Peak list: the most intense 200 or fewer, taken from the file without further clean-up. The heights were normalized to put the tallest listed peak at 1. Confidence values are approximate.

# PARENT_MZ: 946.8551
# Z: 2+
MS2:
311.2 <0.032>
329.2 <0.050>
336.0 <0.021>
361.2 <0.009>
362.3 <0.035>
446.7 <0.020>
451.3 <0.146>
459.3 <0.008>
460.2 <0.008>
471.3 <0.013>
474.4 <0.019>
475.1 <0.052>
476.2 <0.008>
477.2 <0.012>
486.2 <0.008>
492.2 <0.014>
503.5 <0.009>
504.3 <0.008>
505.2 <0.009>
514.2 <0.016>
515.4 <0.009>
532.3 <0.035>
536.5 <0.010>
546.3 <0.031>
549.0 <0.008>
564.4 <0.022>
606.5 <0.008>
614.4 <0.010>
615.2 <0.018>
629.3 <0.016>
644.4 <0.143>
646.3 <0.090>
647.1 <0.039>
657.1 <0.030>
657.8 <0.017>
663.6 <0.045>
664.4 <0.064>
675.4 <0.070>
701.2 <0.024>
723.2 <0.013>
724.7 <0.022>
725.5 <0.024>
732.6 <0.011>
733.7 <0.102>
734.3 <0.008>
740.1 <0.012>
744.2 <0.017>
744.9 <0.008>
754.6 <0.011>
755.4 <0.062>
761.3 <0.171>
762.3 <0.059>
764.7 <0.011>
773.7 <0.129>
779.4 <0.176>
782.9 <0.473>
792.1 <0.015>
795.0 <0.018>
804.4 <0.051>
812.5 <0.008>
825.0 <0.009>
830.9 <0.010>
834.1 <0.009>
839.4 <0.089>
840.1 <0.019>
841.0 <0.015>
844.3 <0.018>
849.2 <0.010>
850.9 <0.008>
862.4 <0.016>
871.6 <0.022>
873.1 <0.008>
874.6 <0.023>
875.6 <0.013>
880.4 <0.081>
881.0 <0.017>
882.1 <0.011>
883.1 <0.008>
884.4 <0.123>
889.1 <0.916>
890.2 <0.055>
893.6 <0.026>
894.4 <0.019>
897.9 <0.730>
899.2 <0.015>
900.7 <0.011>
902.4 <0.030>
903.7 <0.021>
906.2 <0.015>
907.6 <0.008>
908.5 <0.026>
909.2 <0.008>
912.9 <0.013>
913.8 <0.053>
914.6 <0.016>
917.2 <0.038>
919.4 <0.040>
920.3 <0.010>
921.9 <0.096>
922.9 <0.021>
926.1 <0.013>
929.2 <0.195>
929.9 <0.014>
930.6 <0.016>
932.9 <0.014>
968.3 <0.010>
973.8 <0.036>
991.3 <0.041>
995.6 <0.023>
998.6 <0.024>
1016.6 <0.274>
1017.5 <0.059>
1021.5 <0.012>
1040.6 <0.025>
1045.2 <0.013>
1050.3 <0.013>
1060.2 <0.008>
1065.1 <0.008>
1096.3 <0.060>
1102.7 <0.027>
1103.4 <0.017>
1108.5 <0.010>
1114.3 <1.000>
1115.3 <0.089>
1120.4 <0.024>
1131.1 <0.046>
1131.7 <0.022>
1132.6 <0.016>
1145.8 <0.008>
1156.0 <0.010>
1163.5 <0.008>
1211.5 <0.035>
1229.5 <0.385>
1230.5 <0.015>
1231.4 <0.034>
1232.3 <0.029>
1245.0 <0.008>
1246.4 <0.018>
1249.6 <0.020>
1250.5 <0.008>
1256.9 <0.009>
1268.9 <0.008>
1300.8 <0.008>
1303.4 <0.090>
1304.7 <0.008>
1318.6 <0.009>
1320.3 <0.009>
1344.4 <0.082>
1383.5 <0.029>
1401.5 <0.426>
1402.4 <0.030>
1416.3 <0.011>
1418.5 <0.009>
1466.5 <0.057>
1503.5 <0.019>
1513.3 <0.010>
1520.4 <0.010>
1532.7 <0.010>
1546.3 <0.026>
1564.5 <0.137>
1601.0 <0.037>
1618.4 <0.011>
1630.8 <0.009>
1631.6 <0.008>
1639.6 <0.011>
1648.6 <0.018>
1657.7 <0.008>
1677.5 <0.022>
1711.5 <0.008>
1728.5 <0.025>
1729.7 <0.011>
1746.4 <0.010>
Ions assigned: 362.3 is y4; 644.4 is y6 +S[Phospho]D; 902.4 is y8 +EE; 1114.3 is y10 +PD; 1229.5 is y11 +D; 1344.4 is y12 +D; 1401.5 is y13 +G; 1564.5 is y14 +Y; 782.9 is y14++; 1677.5 is y15 +I; 839.4 is y15++; 329.2 is b3 +QSI; 664.4 is b6 +YGD; 779.4 is b7 +D; 991.3 is b9 +PD; 1120.4 is b10 +E; 1249.6 is b11 +E; 546.3 is y6-H3PO4; 675.4 is y7-H3PO4; 755.4 is y7-H2O; 804.4 is y8-H3PO4; 884.4 is y8-H2O; 919.4 is y9-H3PO4; 1016.6 is y10-H3PO4; 1096.3 is y10-H2O; 1211.5 is y11-H2O; 1303.4 is y13-H3PO4; 1383.5 is y13-H2O; 1466.5 is y14-H3PO4; 733.7 is y14-H3PO4++; 311.2 is b3-H2O; 475.1 is b4-NH3; 532.3 is b5-NH3; 646.3 is b6-H2O; 761.3 is b7-H2O; 1231.4 is b11-H2O; 1728.5 is b16-H2O; 773.7 is y14-H2O++ or y7; 897.9 is precursor-H3PO4++; 476.2 is b4-NH3 13C; 647.1 is b6-H2O 13C; 920.3 is y9-H3PO4 13C; 1115.3 is y10 13C; 1230.5 is y11 13C; 1232.3 is b11-H2O 13C; 1250.5 is b11 13C; 1402.4 is y13 13C
Matches:
1) QSIYGDDPDEES[Phospho]DSGAK [0.85]
2) QSIYGDDPDEESDS[Phospho]GAK [0.15]
The doubt is over which residue is modified.
Molecular formula: C73H110N19O38P; Explained intensity: 63%; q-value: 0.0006; Protein: ATP-dependent DNA helicase 2 subunit KU70 (KU70, Q9FQ08); Protein's organism: Arabidopsis thaliana; Observed mass: 1891.696 Da; Order taken from the database: Q1-S2, P8-D9, S12-D13, S14-K17

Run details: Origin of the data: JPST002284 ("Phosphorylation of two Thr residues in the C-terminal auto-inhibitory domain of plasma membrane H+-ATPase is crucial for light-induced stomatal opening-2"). Sampled organism(s): Arabidopsis thaliana. Phosphoproteome analysis of Arabidopsis guard cell protoplasts from wild type and phot1-5 phot2-1 mutant, kept under red light with or without a blue light pulse. The aim is to find which H+-ATPase sites are phosphorylated in response to blue light in a phototropin-dependent way. Protease used: trypsin. Instrument | LTQ Orbitrap. Fragment m/z values are accurate only to about 0.5.